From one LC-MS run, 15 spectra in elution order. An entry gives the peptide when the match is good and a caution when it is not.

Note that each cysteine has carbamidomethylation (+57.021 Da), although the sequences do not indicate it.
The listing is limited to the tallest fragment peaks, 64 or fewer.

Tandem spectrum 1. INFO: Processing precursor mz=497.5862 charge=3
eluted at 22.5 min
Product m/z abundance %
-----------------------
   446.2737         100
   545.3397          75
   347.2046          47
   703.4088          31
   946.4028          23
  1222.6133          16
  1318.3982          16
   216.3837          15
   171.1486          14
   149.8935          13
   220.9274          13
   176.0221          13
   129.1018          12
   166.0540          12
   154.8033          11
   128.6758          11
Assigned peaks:
347.20 → y3 +TAR
446.27 → y4 +V
545.34 → y5 +V
703.41 → y7 +SA
946.40 → b10
Leading candidate: ETKGQ[+0.9840]GN[+0.9840]ASAVVTAR
Assignment confidence: 0.80

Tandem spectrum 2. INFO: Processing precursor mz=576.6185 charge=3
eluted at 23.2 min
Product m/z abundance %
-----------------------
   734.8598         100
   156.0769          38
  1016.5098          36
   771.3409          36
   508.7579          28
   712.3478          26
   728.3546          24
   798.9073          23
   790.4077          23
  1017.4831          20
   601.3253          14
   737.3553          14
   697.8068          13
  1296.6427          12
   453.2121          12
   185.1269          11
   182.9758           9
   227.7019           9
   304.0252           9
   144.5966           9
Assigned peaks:
156.08 → y1 +H
790.41 → y7
1016.51 → y9 +PE
508.76 → y9^2
734.86 → y13^2
798.91 → y14^2 +K
712.35 → b6
737.36 → b13^2
728.35 → b13-H2O^2
453.21 → internal SDIH
Leading candidate: MKSDIHPEYVTATVH
Assignment confidence: 0.90
Elemental formula: C76H118N20O24S | Error: -0.7 ppm | Intensity explained: 69% | Backbone bonds with an ion: 6 of 14 | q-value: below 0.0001 | From protein: Large ribosomal subunit protein bL31 (rpmE, A0A0D8FYN5) | Specificity: one end was not made by the enzyme

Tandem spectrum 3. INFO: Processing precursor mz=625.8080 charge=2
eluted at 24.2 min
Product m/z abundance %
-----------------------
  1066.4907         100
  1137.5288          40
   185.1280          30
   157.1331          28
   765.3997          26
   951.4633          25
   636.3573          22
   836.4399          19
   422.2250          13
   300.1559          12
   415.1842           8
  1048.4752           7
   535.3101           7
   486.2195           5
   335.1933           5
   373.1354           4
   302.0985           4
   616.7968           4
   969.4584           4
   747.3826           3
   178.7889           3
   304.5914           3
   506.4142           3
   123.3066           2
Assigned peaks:
335.19 → y3 +TSK
422.23 → y4 +S
535.31 → y5 +L
636.36 → y6 +T
765.40 → y7 +Q[+0.9840]
836.44 → y8 +A
951.46 → y9 +D
1066.49 → y10 +N[+0.9840]
1137.53 → y11 +A
185.13 → b2 +LA
300.16 → b3 +N[+0.9840]
415.18 → b4 +D
486.22 → b5 +A
747.38 → y7-H2O
1048.48 → y10-H2O
157.13 → a2
302.10 → internal AN[+0.9840]D
373.14 → internal AN[+0.9840]DA
Leading candidate: LAN[+0.9840]DAQ[+0.9840]TLSTSK
Assignment confidence: 0.99
Elemental formula: C51H87N13O23 | Error: -1.9 ppm | Intensity explained: 95% | Backbone bonds with an ion: 9 of 11 | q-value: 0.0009 | From protein: Uncharacterized protein (FEAC_06490, A0A0D8FW79)

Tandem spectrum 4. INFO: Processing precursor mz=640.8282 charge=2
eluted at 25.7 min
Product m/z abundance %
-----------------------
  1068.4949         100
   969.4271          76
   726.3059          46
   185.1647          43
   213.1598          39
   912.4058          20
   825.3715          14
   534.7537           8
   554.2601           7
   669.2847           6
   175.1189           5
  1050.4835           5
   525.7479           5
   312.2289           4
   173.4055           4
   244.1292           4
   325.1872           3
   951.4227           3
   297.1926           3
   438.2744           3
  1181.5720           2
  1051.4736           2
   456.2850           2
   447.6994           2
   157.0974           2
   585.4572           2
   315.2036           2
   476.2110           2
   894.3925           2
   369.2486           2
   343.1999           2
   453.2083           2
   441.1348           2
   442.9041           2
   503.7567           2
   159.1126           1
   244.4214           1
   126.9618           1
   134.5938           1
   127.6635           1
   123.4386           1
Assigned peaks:
175.12 → y1 +R
453.21 → y3 +YD
554.26 → y4 +T
669.28 → y5 +D
726.31 → y6 +G
825.37 → y7 +V
912.41 → y8 +S
969.43 → y9 +G
1068.49 → y10 +V
534.75 → y10^2
1181.57 → y11 +I
213.16 → b2 +VI
312.23 → b3 +V
369.25 → b4 +G
456.29 → b5 +S
894.39 → y8-H2O
447.70 → y8-H2O^2
951.42 → y9-H2O
476.21 → y9-H2O^2
1050.48 → y10-H2O
1051.47 → y10-NH3
525.75 → y10-H2O^2
438.27 → b5-H2O
185.16 → a2
157.10 → internal VG
244.13 → internal VGS
343.20 → internal VGSV
Leading candidate: VIVGSVGDTYDR
Assignment confidence: 0.99
Elemental formula: C55H89N15O20 | Error: +0.8 ppm | Intensity explained: 94% | Backbone bonds with an ion: 10 of 11 | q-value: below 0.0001 | From protein: NADH-quinone oxidoreductase subunit D (nqo4, A0A0D8FXH2) | Specificity: one end was not made by the enzyme

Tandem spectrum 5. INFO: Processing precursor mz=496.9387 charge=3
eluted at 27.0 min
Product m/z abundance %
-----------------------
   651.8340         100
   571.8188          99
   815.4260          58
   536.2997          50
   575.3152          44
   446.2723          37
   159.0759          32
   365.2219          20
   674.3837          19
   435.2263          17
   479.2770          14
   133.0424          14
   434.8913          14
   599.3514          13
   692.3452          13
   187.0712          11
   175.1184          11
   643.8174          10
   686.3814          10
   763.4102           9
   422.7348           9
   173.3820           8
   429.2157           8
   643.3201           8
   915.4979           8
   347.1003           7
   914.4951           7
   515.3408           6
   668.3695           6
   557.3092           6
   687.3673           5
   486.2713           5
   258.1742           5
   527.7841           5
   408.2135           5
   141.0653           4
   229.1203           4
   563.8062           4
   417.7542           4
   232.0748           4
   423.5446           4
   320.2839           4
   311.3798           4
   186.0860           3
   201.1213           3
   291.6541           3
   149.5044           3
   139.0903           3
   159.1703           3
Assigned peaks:
175.12 → y1 +R
446.27 → y4 +GTL
575.32 → y5 +E
674.38 → y6 +V
486.27 → b4
599.35 → b5 +L
686.38 → b6 +S
815.43 → b7 +E
408.21 → b7^2
914.50 → b8 +V
557.31 → y5-H2O
668.37 → b6-H2O
915.50 → b8 M+1
Leading candidate: VRETLSEVEGTLR
Assignment confidence: 0.99
Elemental formula: C62H109N19O23 | Error: -0.1 ppm | Intensity explained: 31% | Backbone bonds with an ion: 7 of 12 | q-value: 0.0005 | From protein: Uncharacterized protein (FEAC_16920, A0A0D8FWH5) | Specificity: one end was not made by the enzyme

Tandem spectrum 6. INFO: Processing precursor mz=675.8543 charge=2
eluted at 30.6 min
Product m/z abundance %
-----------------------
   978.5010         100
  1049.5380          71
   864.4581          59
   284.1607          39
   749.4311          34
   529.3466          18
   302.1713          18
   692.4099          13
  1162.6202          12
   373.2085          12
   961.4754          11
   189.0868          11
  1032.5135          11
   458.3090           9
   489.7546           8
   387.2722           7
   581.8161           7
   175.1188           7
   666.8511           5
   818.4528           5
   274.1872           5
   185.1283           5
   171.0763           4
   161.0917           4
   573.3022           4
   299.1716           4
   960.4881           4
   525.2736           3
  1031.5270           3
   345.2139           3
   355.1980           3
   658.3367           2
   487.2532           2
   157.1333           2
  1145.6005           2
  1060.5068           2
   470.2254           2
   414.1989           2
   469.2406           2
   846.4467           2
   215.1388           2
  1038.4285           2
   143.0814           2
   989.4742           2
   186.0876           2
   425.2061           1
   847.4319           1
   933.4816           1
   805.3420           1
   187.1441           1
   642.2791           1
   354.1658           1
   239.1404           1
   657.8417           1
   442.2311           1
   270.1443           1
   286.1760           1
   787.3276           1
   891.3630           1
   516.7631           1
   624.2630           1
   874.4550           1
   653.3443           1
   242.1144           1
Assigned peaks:
175.12 → y1 +R
274.19 → y2 +V
387.27 → y3 +L
458.31 → y4 +A
529.35 → y5 +A
692.41 → y6 +Y
749.43 → y7 +G
864.46 → y8 +N[+0.9840]
978.50 → y9 +N
489.75 → y9^2
1049.54 → y10 +A
525.27 → y10^2
1162.62 → y11 +L
581.82 → y11^2
189.09 → b2 +ST
302.17 → b3 +L
373.21 → b4 +A
487.25 → b5 +N
847.43 → y8-NH3
961.48 → y9-NH3
1032.51 → y10-NH3
516.76 → y10-NH3^2
1145.60 → y11-NH3
573.30 → y11-NH3^2
171.08 → b2-H2O
284.16 → b3-H2O
355.20 → b4-H2O
469.24 → b5-H2O
470.23 → b5-NH3
642.28 → b7-NH3
805.34 → b8-NH3
161.09 → a2
345.21 → a4
666.85 → precursor-H2O^2
143.08 → internal AA
157.13 → internal LA-CO
185.13 → internal LA
186.09 → internal AN
187.14 → internal TL-CO
215.14 → internal TL
286.18 → internal TLA
299.17 → internal LAN
414.20 → internal LANN[+0.9840]
Leading candidate: STLANN[+0.9840]GYAALVR
Assignment confidence: 0.99
Elemental formula: C58H95N17O20 | Error: +0.1 ppm | Intensity explained: 93% | Backbone bonds with an ion: 11 of 12 | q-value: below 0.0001 | From protein: Histidinol dehydrogenase (hisD, A0A0D8FRQ7)

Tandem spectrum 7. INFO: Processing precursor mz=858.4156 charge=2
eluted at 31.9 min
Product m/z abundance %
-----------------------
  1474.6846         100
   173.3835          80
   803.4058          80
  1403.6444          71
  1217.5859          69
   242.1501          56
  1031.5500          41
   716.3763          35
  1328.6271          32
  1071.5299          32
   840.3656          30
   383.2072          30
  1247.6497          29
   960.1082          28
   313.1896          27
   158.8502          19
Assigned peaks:
383.21 → y3 +HVQ
716.38 → y6 +GYL
803.41 → y7 +S
1217.59 → y11
1403.64 → y13 +GE
1474.68 → y14 +A
242.15 → b2 +LQ
313.19 → b3 +A
1328.63 → y12-H2O
Leading candidate: LQAGEGEEVSGYLHVQ
Assignment confidence: 0.90
Elemental formula: C74H114N20O27 | Error: +0.2 ppm | Intensity explained: 66% | Backbone bonds with an ion: 6 of 15 | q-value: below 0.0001 | From protein: Elongation factor Ts (tsf, A0A0D8FVW0) | Specificity: one end was not made by the enzyme

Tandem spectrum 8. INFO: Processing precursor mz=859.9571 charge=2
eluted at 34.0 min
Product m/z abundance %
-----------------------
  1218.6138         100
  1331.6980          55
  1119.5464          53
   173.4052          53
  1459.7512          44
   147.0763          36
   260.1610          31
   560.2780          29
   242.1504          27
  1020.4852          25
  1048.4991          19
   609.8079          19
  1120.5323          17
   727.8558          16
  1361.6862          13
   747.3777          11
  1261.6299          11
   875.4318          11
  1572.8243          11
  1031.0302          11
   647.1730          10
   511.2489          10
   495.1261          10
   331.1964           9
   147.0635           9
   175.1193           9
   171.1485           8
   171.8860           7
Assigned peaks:
147.08 → y1 +Q
260.16 → y2 +I
1048.50 → b10
1119.55 → b11 +A
560.28 → b11^2
1218.61 → b12 +V
609.81 → b12^2
1331.70 → b13 +L
1459.75 → b14 +Q
1572.82 → b15 +I
242.15 → y2-H2O
171.15 → a2
Leading candidate: VVGTDPNHDIAVLQIQ
Assignment confidence: 0.90
Elemental formula: C75H123N21O25 | Error: -0.1 ppm | Intensity explained: 65% | Backbone bonds with an ion: 6 of 15 | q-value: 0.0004 | From protein: Putative serine protease HtrA (htrA, A0A0D8FYJ5) | Specificity: one end was not made by the enzyme

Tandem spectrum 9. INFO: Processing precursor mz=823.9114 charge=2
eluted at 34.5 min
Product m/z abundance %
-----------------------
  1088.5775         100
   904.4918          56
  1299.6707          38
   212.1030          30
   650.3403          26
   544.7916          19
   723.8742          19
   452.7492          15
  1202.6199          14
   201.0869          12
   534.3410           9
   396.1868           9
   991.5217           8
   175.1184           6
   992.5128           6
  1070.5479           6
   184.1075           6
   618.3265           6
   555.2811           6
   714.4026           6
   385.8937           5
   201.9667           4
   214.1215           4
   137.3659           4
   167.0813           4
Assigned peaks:
175.12 → y1 +R
534.34 → y4 +FVI
904.49 → y8
452.75 → y8^2
991.52 → y9 +S
1088.58 → y10 +P
544.79 → y10^2
1202.62 → y11 +N
1299.67 → y12 +P
650.34 → y12^2
723.87 → y13^2 +F
201.09 → b2 +EA
184.11 → internal PN-CO
212.10 → internal PN
396.19 → internal PNPS
Leading candidate: EAFPNPSPGTDFVIR
Assignment confidence: 0.99
Elemental formula: C75H111N19O23 | Error: -1.1 ppm | Intensity explained: 88% | Backbone bonds with an ion: 8 of 14 | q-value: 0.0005 | From protein: NADPH-dependent 7-cyano-7-deazaguanine reductase (queF, A0A0D8FRC6) | Specificity: one end was not made by the enzyme

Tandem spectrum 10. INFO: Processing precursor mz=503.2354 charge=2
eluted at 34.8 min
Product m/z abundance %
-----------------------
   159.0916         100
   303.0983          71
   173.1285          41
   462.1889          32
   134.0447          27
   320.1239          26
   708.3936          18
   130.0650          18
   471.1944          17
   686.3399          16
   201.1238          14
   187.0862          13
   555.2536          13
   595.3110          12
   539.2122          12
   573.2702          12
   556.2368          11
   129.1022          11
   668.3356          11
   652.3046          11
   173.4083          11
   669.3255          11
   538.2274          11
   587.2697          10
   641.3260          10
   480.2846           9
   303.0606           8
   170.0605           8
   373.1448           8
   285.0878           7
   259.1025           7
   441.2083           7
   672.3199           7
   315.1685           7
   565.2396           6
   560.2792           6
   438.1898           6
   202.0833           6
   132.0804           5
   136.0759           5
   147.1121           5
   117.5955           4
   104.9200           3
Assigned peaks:
134.04 → y1 +D
320.12 → y2 +W
201.12 → b2 +SL
315.17 → b3 +N
573.27 → b6 +SNG
686.34 → b7 +L
555.25 → b6-H2O
556.24 → b6-NH3
668.34 → b7-H2O
669.33 → b7-NH3
173.13 → a2
202.08 → internal NS
259.10 → internal SNG
373.14 → internal NSNG
159.09 → immonium W
Leading candidate: SLNSNGLWD
Assignment confidence: 0.99
Elemental formula: C43H64N12O16 | Error: -0.1 ppm | Intensity explained: 47% | Backbone bonds with an ion: 5 of 8 | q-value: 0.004 | From protein: Cytochrome aa3 subunit 3 (FEAC_24980, A0A0D8FRA8) | Specificity: one end was not made by the enzyme

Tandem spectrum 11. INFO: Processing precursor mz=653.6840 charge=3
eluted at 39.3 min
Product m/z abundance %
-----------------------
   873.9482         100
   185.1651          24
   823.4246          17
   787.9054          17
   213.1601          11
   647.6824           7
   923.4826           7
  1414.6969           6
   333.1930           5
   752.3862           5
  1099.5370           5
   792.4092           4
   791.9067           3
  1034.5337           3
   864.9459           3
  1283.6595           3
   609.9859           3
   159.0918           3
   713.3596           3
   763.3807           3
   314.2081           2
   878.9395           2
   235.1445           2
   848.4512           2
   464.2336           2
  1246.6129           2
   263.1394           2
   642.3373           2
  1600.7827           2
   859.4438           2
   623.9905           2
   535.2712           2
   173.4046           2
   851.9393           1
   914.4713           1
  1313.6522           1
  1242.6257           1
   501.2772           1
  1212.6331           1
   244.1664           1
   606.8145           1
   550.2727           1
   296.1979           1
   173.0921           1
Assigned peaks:
333.19 → y2 +WK
464.23 → y3 +M
535.27 → y4 +A
763.38 → y6 +DL
1034.53 → y9 +GTI
1246.61 → y11 +PD
752.39 → y13^2 +TR
787.91 → y14^2 +A
823.42 → y15^2 +A
873.95 → y16^2 +T
923.48 → y17^2 +V
213.16 → b2 +LV
314.21 → b3 +T
859.44 → y7-NH3
864.95 → y16-H2O^2
914.47 → y17-H2O^2
296.20 → b3-H2O
185.17 → a2
647.68 → precursor-H2O^3
173.09 → internal TA
159.09 → immonium W
Leading candidate: LVTAATRPDGTIDLAMWK
Assignment confidence: 0.99
Elemental formula: C87H143N23O26S | Error: +0.3 ppm | Intensity explained: 80% | Backbone bonds with an ion: 11 of 17 | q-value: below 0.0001 | From protein: Phage tail sheath protein (FEAC_28460, A0A0D8FR14) | Specificity: one end was not made by the enzyme

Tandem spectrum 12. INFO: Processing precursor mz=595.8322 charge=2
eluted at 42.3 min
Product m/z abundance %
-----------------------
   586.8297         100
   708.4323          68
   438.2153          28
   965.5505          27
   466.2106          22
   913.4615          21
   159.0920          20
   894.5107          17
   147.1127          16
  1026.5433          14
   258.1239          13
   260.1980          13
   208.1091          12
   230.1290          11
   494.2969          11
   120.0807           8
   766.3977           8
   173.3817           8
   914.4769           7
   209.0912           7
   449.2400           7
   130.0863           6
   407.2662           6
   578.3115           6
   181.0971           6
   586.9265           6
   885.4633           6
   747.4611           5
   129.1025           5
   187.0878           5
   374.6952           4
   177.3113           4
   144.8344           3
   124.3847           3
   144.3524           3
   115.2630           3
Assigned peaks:
147.11 → y1 +K
260.20 → y2 +L
407.27 → y3 +F
494.30 → y4 +S
708.43 → y6 +IT
894.51 → y7 +W
965.55 → y8 +A
129.10 → y1-H2O
130.09 → y1-NH3
208.11 → b2-H2O
209.09 → b2-NH3
466.21 → b4-NH3
578.31 → b5-H2O
766.40 → b7-H2O
913.46 → b8-H2O
1026.54 → b9-H2O
586.83 → precursor-H2O^2
230.13 → internal AW-CO
258.12 → internal AW
449.24 → internal ITSF
120.08 → immonium F
159.09 → immonium W
Leading candidate: QPAWITSFLK
Assignment confidence: 0.99
Elemental formula: C58H87N13O14 | Error: +0.3 ppm | Intensity explained: 82% | Backbone bonds with an ion: 7 of 9 | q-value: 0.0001 | From protein: Periplasmic oligopeptide-binding protein (oppA, A0A0D8FXN5) | Specificity: one end was not made by the enzyme

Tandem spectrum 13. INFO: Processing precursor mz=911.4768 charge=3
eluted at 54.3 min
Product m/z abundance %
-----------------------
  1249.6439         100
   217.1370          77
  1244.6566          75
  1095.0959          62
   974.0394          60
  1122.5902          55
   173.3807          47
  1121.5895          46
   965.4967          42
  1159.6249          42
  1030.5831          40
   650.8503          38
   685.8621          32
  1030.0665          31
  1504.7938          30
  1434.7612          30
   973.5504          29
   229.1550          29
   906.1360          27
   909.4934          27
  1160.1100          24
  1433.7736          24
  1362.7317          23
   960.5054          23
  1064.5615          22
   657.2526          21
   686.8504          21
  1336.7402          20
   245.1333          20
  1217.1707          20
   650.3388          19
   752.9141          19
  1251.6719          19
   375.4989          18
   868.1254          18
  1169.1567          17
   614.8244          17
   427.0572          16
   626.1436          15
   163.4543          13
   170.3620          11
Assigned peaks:
965.50 → y8
1064.56 → y9 +V
1121.59 → y10 +G
1249.64 → y12 +GA
1362.73 → y13 +I
1433.77 → y14 +A
1504.79 → y15 +A
752.91 → y15^2
909.49 → y18^2 +SLI
974.04 → y19^2 +Q[+0.9840]
1030.58 → y20^2 +I
1095.10 → y21^2 +E
1244.66 → y24^2 +GNQ
245.13 → b2 +ML
217.14 → a2
1122.59 → y10 M+1
Leading candidate: MLGNQEIQ[+0.9840]SLIAAIGAGVGEEFDIKK
Assignment confidence: 0.80

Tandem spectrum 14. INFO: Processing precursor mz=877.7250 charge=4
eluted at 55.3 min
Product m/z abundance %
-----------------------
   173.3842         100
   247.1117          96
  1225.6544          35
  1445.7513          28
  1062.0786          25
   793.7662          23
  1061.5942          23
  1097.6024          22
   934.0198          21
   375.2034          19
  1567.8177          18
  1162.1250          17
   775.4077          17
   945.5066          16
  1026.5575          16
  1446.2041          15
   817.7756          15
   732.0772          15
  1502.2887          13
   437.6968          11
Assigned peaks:
247.11 → y2 +PM
375.20 → y3 +K
945.51 → y9
1061.59 → b20^2
793.77 → b23^3 +AEG
1225.65 → b24^2 +A
1567.82 → y17-H2O
1445.75 → b29-NH3^2
1502.29 → b30-NH3^2
Leading candidate: TKENIVLFIDEIHTLVGAGAAEGAIDAASILKPM
Assignment confidence: 0.60

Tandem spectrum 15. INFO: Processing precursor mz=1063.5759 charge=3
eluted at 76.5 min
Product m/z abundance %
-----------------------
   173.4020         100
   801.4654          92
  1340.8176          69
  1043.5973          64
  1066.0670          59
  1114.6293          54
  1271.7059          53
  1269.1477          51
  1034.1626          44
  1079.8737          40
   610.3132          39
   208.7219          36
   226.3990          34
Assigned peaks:
801.47 → y7
1043.60 → y9 +EL
1114.63 → y10 +A
1340.82 → y12 +LL
Leading candidate: YPIFGSGGGAQLATELGVELLAELPLTMALR via the M+1 peak
Assignment confidence: 0.60

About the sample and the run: Sample source (organism): Ferrimicrobium acidiphilum DSM 19497. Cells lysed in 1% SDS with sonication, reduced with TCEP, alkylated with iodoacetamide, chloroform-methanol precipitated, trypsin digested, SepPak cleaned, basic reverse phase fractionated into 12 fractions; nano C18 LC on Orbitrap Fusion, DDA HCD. The sample: strain: DSM 19497; material: cells. enzyme=trypsin. Fragment spectra were generated by HCD and measured on Orbitrap Fusion.